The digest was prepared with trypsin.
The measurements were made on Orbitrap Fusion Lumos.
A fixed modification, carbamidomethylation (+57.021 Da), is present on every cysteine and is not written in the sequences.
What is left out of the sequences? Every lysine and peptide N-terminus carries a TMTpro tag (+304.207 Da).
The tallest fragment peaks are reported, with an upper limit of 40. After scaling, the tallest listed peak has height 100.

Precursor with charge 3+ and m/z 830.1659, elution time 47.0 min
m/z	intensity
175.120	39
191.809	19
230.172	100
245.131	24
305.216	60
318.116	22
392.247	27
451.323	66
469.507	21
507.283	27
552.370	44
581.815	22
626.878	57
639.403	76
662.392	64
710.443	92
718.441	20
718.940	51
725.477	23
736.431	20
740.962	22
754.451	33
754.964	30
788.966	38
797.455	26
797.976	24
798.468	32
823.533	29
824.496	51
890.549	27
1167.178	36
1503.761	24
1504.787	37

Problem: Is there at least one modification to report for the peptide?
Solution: Modifications to report: none.

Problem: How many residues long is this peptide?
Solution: 16 residues.

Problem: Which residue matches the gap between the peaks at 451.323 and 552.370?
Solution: Here the gap is 101.047, a match for threonine (T) with its residue mass of 101.048.

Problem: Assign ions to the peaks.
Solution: y1 451.32, y2 552.37, y3 639.40, y4 710.44, y5 823.53, b1 392.25, b2 507.28, b6 2+ 626.88, b7 2+ 662.39, b8 2+ 718.94, b9 2+ 754.45, b10 2+ 797.98, b10-H2O 2+ 788.97, precursor-NH3 3+ 824.50, whole tag 305.22

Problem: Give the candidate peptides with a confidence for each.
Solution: SDLKAEALASAIASTK
Confidence: almost certain

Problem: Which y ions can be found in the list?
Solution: y1, y2, y3, y4 and y5.

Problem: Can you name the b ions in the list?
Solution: b1, b2, b6, b7, b8, b9 and b10.

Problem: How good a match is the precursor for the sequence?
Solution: A theoretical m/z of 830.1649 puts the error at +1.2 ppm.